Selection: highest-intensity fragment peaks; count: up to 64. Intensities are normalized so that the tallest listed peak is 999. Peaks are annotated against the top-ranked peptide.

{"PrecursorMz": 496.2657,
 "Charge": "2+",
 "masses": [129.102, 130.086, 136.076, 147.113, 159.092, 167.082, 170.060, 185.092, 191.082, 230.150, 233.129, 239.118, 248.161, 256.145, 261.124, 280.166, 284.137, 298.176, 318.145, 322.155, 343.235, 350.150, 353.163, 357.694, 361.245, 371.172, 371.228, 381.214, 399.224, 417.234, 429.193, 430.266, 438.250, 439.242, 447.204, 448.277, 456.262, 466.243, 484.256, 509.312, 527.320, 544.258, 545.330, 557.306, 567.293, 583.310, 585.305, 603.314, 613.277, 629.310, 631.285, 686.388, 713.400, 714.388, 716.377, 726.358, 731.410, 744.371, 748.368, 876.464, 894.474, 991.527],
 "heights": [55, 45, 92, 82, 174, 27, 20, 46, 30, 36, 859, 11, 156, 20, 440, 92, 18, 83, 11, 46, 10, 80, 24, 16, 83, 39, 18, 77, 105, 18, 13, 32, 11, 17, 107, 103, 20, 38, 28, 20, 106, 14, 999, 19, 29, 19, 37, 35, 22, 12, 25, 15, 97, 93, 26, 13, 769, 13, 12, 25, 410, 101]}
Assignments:
y1 147.113
y2 248.161
y3 361.245
y4 448.277
y5 545.330
y6 731.410
y7 894.474
b2 261.124
b3 447.204
b4 544.258
b5 631.285
b6 744.371
y1-H2O 129.102
y1-NH3 130.086
y2-H2O 230.150
y3-H2O 343.235
y4-H2O 430.266
y5-H2O 527.320
y6-H2O 713.400
y6-NH3 714.388
y6-NH3^2 357.694
y7-H2O 876.464
b3-H2O 429.193
b5-H2O 613.277
b6-H2O 726.358
a2 233.129
a6 716.377
precursor 991.527
internal PS-H2O 167.082
internal PS 185.092
internal WP-CO 256.145
internal PSL-H2O 280.166
internal WP 284.137
internal PSL 298.176
internal YW-CO 322.155
internal YW 350.150
internal WPS-H2O 353.163
internal WPS 371.172
internal PSLT 399.224
internal WPSL 484.256
immonium Y 136.076
immonium W 159.092
ID: PYWPSLTK
Probability correct: 99%
Modified residues: none
Chemical formula: C49H70N10O12
Calculated mass: 990.5175 Da
Share of listed intensity explained: 92%
Bonds covered: 7 of 7
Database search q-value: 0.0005
From protein: Uncharacterized protein CG16817-like (LOC113496536, A0A7E5VTC4)
Protein's organism: Trichoplusia ni
Measured neutral mass: 990.517 Da
Cleavage: one end was not made by the enzyme

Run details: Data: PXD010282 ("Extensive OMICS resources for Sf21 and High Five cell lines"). Organisms in this study: Spodoptera frugiperda and Trichoplusia ni. Sample details: strain: High Five; material: cells; extract: tryptic peptides, high pH reversed-phase prefractionated; method: MaxQuant Andromeda peak list, HCD FTMS. Cleavage enzyme: trypsin. Charge deconvolution was applied to those fragments whose charge was readable.